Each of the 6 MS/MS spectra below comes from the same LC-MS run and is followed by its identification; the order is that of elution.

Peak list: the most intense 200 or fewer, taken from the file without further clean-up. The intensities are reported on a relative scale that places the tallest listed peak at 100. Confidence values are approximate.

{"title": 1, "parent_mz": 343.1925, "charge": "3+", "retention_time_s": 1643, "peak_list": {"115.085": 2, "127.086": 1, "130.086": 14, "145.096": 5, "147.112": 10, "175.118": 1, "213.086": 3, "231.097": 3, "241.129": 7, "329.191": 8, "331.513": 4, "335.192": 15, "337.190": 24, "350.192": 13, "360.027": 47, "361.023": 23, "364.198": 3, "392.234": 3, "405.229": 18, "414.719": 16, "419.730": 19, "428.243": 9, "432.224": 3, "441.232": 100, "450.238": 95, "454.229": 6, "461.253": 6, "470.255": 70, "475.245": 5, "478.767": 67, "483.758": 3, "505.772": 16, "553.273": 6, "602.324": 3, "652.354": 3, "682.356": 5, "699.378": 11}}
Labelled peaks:
  130.09 y1-NH3
  145.10 a2
  147.11 y1
  213.09 int. PD
  329.19 b3
  335.19 b6++
  337.19 precursor-H2O+++
  350.19 y6++
  419.73 y7-NH3++
  428.24 y7++
  432.22 b8-H2O++
  441.23 b8++
  470.26 y8-NH3++
  478.77 y8++
  553.27 int. PSRPD
  602.32 y5
  652.35 b6-NH3
  682.36 y6-NH3
  699.38 y6
Candidate peptides: {"ATRPSRPDK": "99%"}

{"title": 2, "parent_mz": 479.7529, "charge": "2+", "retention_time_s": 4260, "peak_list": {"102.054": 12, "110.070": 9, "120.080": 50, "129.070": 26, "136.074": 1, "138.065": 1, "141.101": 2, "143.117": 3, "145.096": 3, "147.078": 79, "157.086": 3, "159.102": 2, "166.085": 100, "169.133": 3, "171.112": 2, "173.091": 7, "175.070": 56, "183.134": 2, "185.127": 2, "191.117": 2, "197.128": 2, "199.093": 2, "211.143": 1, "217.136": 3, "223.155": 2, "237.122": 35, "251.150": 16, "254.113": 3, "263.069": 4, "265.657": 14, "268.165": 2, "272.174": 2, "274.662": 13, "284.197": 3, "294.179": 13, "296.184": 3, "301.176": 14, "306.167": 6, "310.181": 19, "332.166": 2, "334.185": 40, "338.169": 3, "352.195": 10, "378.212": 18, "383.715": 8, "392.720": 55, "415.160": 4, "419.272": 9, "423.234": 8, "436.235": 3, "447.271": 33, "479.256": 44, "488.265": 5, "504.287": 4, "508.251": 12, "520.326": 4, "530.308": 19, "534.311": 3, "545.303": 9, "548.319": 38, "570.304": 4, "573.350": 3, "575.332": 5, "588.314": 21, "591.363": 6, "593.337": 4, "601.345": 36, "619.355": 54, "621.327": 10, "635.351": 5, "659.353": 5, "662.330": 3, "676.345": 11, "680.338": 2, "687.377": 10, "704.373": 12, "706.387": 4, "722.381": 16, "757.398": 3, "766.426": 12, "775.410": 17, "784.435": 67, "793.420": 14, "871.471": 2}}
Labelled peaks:
  110.07 Imm-H
  120.08 Imm-F
  145.10 int. TA-CO
  147.08 a2
  166.09 y1
  169.13 int. PV-CO
  173.09 int. TA
  175.07 b2
  197.13 int. PV
  223.16 int. HL-CO
  237.12 y2
  251.15 int. HL
  254.11 b3-H2O
  334.19 int. PVH
  338.17 y3
  352.20 int. HLT
  383.72 y7-H2O++
  392.72 y7++
  423.23 int. HLTA
  436.24 y8++
  447.27 int. PVHL
  508.25 b5
  548.32 int. PVHLT
  570.30 y5-H2O
  588.31 y5
  593.34 a6
  619.36 int. PVHLTA
  621.33 b6
  687.38 y6
  704.37 b7-H2O
  722.38 b7
  766.43 y7-H2O
  775.41 b8-H2O
  784.44 y7
  793.42 b8
  871.47 y8
Candidate peptides: {"SSPVHLTAF": "99%"}
Cleavage: one end was not made by the enzyme

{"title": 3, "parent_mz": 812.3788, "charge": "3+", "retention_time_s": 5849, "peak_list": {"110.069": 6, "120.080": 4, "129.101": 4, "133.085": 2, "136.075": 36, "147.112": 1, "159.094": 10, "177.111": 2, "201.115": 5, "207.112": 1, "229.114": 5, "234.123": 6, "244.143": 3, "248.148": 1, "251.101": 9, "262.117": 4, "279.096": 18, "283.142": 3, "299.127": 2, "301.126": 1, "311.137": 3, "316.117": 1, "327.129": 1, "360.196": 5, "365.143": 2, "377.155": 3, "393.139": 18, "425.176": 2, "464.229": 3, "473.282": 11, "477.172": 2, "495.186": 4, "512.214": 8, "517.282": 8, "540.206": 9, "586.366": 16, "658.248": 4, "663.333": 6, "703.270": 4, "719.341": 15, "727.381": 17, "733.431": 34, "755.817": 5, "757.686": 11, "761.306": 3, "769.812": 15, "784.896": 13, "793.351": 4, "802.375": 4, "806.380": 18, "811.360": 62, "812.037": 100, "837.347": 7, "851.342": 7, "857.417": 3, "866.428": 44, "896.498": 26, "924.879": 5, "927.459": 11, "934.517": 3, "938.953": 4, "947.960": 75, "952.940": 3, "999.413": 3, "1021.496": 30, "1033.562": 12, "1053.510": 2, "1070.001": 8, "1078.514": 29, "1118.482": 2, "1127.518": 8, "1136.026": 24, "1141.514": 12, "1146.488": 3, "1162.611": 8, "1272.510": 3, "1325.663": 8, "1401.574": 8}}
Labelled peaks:
  110.07 Imm-H
  120.08 Imm-F
  136.08 Imm-Y
  234.12 int. NF-CO
  251.10 a2
  262.12 int. NF
  279.10 b2
  283.14 int. FY-CO
  311.14 int. FY
  360.20 y3
  365.14 a3
  393.14 b3
  473.28 y4
  512.21 a4
  517.28 y8++
  540.21 b4
  586.37 y5
  663.33 y10++
  703.27 b5
  719.34 y16+++
  727.38 y11++
  733.43 y6
  757.69 y17+++
  761.31 b11-NH3++
  769.81 b11++
  784.90 y12++
  812.04 precursor+++
  851.34 b12++
  857.42 y13-H2O++
  866.43 y13++
  896.50 y7
  924.88 b13++
  938.95 y14-H2O++
  947.96 y14++
  1021.50 y15++
  1033.56 y8
  1070.00 y16-NH3++
  1078.51 y16++
  1127.52 y17-NH3++
  1136.03 y17++
  1162.61 y9
  1272.51 b9
  1325.66 y10
  1401.57 b10
Candidate peptides: {"YDNFYYDKYEHYFIIQGR at M+1": "99%"}

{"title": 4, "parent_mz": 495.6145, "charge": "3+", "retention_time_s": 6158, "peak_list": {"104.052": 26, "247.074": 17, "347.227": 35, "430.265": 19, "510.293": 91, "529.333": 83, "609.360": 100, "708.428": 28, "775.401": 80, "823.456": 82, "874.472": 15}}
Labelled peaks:
  104.05 Imm-M
  247.07 int. MD
  347.23 y3
  430.27 b4
  510.29 y4
  529.33 b5
  609.36 y5
  708.43 y6
  775.40 b7
  823.46 y7
  874.47 b8
Candidate peptides: {"KTVTVMDVVYSLK at M+2": "99%"}

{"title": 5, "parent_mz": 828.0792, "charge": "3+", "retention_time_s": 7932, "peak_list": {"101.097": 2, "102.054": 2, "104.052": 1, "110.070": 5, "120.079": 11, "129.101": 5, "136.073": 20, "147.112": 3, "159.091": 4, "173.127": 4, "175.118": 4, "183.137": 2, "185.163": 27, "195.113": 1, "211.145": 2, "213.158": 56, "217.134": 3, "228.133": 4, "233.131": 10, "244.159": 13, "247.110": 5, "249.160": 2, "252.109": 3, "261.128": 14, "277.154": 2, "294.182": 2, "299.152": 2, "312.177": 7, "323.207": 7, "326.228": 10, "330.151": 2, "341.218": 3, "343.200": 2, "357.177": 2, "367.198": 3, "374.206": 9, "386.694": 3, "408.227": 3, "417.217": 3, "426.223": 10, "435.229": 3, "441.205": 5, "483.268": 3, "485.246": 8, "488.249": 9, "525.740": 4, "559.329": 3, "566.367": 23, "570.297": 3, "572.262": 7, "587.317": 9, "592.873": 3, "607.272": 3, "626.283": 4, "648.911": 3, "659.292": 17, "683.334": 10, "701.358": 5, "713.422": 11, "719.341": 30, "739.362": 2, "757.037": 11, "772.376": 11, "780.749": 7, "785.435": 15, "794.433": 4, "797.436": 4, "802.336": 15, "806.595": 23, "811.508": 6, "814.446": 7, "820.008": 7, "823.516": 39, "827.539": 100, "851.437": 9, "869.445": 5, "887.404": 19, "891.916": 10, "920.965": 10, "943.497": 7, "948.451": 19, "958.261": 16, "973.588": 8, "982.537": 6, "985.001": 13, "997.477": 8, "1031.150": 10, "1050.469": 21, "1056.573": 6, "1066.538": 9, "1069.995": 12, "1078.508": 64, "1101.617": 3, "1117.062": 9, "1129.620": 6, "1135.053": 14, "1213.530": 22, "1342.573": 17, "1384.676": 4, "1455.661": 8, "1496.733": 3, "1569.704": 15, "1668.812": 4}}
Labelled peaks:
  102.05 Imm-E
  104.05 Imm-M
  110.07 Imm-H
  136.07 Imm-Y
  175.12 y1
  185.16 a2
  211.15 int. LP
  213.16 b2
  228.13 int. LN
  249.16 int. YL-CO
  277.15 int. YL
  312.18 y2
  330.15 y5++
  357.18 int. NLE
  374.21 int. LPY
  386.69 y6++
  488.25 int. PYLN
  525.74 y8++
  572.26 y4
  587.32 int. PYLNV
  607.27 y9++
  659.29 y5
  701.36 int. PYLNVN
  719.34 y17+++
  757.04 y18+++
  772.38 y6
  887.40 y7
  891.92 y14++
  948.45 y15++
  1050.47 y8
  1070.00 y17-NH3++
  1078.51 y17++
  1135.05 y18++
  1213.53 y9
  1342.57 y10
  1455.66 y11
  1569.70 y12
Candidate peptides: {"LVLPYLNVNLEYYDLSMEHR at M+1": "90%"}

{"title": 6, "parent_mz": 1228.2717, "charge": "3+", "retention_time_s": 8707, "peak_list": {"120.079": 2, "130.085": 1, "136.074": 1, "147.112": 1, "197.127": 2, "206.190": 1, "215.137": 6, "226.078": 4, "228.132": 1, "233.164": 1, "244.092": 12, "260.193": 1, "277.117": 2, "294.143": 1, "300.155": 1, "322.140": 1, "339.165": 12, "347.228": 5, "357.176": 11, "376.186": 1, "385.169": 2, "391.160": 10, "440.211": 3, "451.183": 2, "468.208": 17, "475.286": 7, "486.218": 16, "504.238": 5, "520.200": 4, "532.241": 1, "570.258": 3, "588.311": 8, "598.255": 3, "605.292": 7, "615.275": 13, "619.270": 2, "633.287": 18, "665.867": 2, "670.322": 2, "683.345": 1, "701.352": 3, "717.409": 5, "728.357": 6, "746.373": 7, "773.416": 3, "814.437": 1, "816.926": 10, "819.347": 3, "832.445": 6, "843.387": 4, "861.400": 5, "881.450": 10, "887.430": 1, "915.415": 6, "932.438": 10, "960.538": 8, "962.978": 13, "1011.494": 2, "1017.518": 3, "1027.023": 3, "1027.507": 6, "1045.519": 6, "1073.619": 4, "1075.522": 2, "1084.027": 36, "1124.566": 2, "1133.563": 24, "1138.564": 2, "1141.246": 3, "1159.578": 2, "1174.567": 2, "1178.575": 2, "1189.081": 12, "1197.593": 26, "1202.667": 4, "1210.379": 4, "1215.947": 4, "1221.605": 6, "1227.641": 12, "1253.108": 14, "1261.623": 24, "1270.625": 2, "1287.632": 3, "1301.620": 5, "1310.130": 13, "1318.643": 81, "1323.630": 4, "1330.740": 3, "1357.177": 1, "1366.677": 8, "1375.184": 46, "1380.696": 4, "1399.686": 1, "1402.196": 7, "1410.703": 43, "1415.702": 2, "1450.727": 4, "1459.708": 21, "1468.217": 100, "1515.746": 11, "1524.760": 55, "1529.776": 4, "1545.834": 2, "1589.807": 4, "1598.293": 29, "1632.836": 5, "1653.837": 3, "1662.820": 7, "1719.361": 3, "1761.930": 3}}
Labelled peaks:
  120.08 Imm-F
  130.09 y1-NH3
  136.07 Imm-Y
  147.11 y1
  215.14 a2
  228.13 int. LN
  244.09 int. NE
  260.19 y2
  277.12 int. EF
  300.16 int. IDA
  339.17 b3-H2O
  347.23 y3
  357.18 b3
  376.19 int. FID
  391.16 int. NEF
  468.21 b4-H2O
  475.29 y4
  486.22 b4
  605.29 a5
  615.28 b5-H2O
  633.29 b5
  665.87 y11++
  717.41 y6
  728.36 b6-H2O
  746.37 b6
  773.42 y13++
  814.44 y7-H2O
  816.93 y14++
  832.45 y7
  843.39 b7-H2O
  861.40 b7
  881.45 y15++
  915.42 b8-NH3
  932.44 b8
  960.54 y8
  962.98 y16++
  1027.02 y17++
  1027.51 b9-H2O
  1045.52 b9
  1073.62 y9
  1075.52 y18-NH3++
  1084.03 y18++
  1124.57 y19-H2O++
  1133.56 y19++
  1159.58 b10
  1189.08 y20-NH3++
  1197.59 y20++
  1202.67 y10
  1221.61 precursor-H2O+++
  1253.11 y21-NH3++
  1261.62 y21++
  1287.63 b11
  1310.13 y22-NH3++
  1318.64 y22++
  1330.74 y11
  1366.68 y23-NH3++
  1375.18 y23++
  1402.20 y24-NH3++
  1410.70 y24++
  1459.71 y25-NH3++
  1468.22 y25++
  1515.75 y26-H2O++
  1524.76 y26++
  1545.83 y13
  1598.29 y27++
  1632.84 y14
  1662.82 y28++
Candidate peptides: {"ELNEFIDALNQQVNQYESSQQEIKDEIQSLK at M+2": "98%"}

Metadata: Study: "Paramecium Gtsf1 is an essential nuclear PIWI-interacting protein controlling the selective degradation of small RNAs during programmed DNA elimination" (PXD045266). Sample source (organism): Paramecium triaurelia. Recorded for this sample: strain: 51; material: whole cells; time: about 1.5 h before onset of autogamy; extract: anti-FLAG immunoprecipitation. Digestion of the proteins employed trypsin. Instrument: LTQ Orbitrap Elite.